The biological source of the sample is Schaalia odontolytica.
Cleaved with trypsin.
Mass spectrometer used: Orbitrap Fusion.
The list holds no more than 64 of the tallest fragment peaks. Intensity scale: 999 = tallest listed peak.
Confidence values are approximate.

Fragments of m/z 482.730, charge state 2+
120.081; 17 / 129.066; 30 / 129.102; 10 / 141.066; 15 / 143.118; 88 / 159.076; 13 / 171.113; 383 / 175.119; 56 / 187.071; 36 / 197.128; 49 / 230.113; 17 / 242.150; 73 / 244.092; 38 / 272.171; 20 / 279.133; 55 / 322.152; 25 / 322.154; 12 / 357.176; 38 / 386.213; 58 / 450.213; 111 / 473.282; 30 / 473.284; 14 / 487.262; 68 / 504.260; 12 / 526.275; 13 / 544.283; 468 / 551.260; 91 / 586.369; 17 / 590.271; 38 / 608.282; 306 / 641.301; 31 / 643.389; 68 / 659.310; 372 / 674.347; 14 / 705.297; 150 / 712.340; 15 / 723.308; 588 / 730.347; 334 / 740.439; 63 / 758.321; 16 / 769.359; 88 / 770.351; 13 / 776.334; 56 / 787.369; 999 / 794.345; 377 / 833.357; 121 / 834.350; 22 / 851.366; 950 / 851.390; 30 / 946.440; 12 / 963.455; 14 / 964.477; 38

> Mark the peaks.
175.119 -> y1, 322.154 -> y2, 450.213 -> y3, 551.260 -> y4, 608.282 -> y5, 723.308 -> y6, 794.345 -> y7, 851.366 -> y8, 171.113 -> b2, 242.150 -> b3, 357.176 -> b4, 386.213 -> y3-CH4SO, 487.262 -> y4-CH4SO, 544.283 -> y5-CH4SO, 590.271 -> y5-H2O, 659.310 -> y6-CH4SO, 705.297 -> y6-H2O, 730.347 -> y7-CH4SO, 776.334 -> y7-H2O, 787.369 -> y8-CH4SO, 833.357 -> y8-H2O, 143.118 -> a2, 129.066 -> int(GA), 141.066 -> int(GT-H2O), 159.076 -> int(GT), 187.071 -> int(AD), 230.113 -> int(TQ), 244.092 -> int(GAD)

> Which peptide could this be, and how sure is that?
1) LGADGTQM(ox)R - 0.99

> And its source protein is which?
Fructose-bisphosphate aldolase (APY09_01415, A0A0V8RY95), residues 333 to 341.